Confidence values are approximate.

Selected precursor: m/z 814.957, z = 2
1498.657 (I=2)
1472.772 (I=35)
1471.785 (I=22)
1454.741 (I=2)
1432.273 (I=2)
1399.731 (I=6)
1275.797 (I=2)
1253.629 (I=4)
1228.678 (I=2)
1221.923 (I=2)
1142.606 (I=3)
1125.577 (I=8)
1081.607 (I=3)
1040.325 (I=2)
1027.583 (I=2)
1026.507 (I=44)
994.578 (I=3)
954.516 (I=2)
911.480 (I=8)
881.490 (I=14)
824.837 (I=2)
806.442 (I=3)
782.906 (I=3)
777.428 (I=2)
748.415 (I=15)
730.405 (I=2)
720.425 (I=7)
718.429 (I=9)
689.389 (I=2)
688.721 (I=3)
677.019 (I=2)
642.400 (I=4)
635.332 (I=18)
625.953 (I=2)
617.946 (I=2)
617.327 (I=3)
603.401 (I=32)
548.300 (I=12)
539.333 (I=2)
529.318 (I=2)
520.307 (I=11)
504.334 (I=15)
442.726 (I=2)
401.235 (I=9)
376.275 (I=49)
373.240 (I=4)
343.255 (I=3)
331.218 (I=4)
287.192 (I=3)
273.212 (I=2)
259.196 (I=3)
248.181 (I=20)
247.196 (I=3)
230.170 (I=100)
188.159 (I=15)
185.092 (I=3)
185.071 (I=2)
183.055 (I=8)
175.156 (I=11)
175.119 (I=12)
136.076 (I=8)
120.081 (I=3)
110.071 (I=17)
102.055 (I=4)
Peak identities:
* 376.275 = y1
* 504.334 = y2
* 603.401 = y3
* 718.429 = y4
* 881.490 = y5
* 994.578 = y6
* 1081.607 = y7
* 1228.678 = y8
* 287.192 = b1
* 401.235 = b2
* 548.300 = b3
* 635.332 = b4
* 748.415 = b5
* 911.480 = b6
* 1026.507 = b7
* 1125.577 = b8
* 1253.629 = b9
* 617.327 = b4-H2O
* 730.405 = b5-H2O
* 259.196 = a1
* 373.240 = a2
* 520.307 = a3
* 720.425 = a5
* 806.442 = p-NH3++
* 120.081 = imm(F)
* 136.076 = imm(Y)
* 230.170 = intact tag
Leading candidate: (tmt)-GNFSIYDVQK(tmt) 99%
Modified residues: a TMT 6/10/11-plex tag on the N-terminus and a TMT 6/10/11-plex tag on K10; Chemical formula: C69[13C]8H119N15[15N]2O21; Calculated monoisotopic mass: 1627.8976 Da; Cleavages seen: 9 of 9; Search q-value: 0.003; Protein: Lysine-specific histone demethylase 1, putative (PF3D7_1211600, Q8I5T5)

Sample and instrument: Species sampled: Plasmodium falciparum. The protease used was trypsin.